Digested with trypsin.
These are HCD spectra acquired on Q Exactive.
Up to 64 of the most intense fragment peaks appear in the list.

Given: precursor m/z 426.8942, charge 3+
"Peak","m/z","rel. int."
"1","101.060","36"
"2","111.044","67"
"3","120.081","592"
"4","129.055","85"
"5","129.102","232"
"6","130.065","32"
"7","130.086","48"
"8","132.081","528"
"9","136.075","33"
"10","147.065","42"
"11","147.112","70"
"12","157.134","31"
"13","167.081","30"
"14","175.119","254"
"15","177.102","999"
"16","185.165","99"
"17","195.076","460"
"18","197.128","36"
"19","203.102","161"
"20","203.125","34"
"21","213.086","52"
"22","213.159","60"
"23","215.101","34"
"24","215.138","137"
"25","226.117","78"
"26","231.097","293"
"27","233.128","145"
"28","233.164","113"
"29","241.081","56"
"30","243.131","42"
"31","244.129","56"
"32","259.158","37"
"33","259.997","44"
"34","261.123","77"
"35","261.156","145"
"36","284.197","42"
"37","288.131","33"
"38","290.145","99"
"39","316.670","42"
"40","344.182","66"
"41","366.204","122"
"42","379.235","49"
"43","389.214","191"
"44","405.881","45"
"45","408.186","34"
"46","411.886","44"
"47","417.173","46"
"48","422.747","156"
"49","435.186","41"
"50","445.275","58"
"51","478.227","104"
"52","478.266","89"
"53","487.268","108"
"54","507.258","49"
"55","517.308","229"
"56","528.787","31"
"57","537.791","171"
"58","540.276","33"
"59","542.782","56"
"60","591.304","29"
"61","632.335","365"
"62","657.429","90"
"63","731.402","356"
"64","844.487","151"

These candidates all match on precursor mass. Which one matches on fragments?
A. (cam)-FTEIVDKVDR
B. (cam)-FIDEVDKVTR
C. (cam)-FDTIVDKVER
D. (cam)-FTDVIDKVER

A

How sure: good
Annotation: 177.102 = a1 | 120.081 = imm(F) | 632.335 = y5 | 731.402 = y6 | 231.097 = internal TE | 175.119 = y1 | 517.308 = y4 | 389.214 = y3 | 537.791 = y9++ | 203.102 = internal TE-CO | 422.747 = y7++ | 844.487 = y7 | 215.138 = internal EI-CO | 366.204 = y6++ | 487.268 = y8++ | 290.145 = y2 | 185.165 = internal IV-CO | 478.266 = y8-H2O++ | 344.182 = internal TEI | 213.159 = internal IV | 244.129 = internal DK | 213.086 = internal TE-H2O | 417.173 = b3-H2O | 316.670 = y5++ | 243.131 = internal EI | 435.186 = b3 | 259.158 = y4++ | 215.101 = internal VD | 288.131 = b2-H2O | 528.787 = y9-H2O++